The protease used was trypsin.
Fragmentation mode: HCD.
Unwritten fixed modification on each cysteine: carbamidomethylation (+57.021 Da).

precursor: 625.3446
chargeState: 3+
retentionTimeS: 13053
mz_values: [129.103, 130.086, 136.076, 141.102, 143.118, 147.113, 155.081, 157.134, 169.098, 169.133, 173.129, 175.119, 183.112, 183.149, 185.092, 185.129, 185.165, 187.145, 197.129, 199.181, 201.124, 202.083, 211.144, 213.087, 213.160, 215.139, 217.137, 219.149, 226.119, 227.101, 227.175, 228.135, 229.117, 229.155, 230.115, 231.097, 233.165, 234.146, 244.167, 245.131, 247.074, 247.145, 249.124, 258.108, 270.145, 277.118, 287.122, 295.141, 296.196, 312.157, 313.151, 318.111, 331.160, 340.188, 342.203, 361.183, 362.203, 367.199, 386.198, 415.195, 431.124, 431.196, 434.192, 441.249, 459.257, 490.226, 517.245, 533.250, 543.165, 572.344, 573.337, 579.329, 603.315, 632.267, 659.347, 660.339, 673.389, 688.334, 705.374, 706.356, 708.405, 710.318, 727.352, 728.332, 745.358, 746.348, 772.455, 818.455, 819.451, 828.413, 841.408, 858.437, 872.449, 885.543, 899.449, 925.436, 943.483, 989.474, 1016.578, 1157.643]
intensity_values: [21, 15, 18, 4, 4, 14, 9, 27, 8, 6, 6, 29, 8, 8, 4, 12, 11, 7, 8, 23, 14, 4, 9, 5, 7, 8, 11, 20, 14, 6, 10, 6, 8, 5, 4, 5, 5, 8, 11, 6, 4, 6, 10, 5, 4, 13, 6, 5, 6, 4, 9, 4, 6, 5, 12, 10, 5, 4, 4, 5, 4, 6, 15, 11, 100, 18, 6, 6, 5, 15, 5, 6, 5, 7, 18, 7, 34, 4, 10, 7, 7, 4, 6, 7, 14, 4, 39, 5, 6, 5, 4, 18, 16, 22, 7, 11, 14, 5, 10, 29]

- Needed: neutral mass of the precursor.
  1873.012 Da = 3 × (m/z − 1.00728).

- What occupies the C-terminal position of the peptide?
  Lysine, K.

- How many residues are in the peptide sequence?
  18 residues long.

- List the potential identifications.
  ILDMASNIMIVTLPGASK
Confidence in the match: 0.99
Not ruled out: nothing close

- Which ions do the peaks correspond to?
  y_1 (147.113) | y_2 (234.146) | y_4 (362.203) | y_5 (459.257) | y_6 (572.344) | y_7 (673.389) | y_8 (772.455) | y_9 (885.543) | y_10 (1016.578) | b_2 (227.175) | b_3 (342.203) | b_7 (745.358) | b_8 (858.437) | b_9 (989.474) | y_1-H2O (129.103) | y_1-NH3 (130.086) | y_5-H2O (441.249) | y_17-NH3²⁺ (872.449) | b_7-H2O (727.352) | b_7-NH3 (728.332) | b_8-NH3 (841.408) | a_2 (199.181) | int PGA (226.119) | int PGAS (313.151) | int DMA (318.111) | int LDMA (431.196)

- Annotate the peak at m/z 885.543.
  Ion y_9 is the peak at m/z 885.543: the last 9 residues (IVTLPGASK), charge 1+.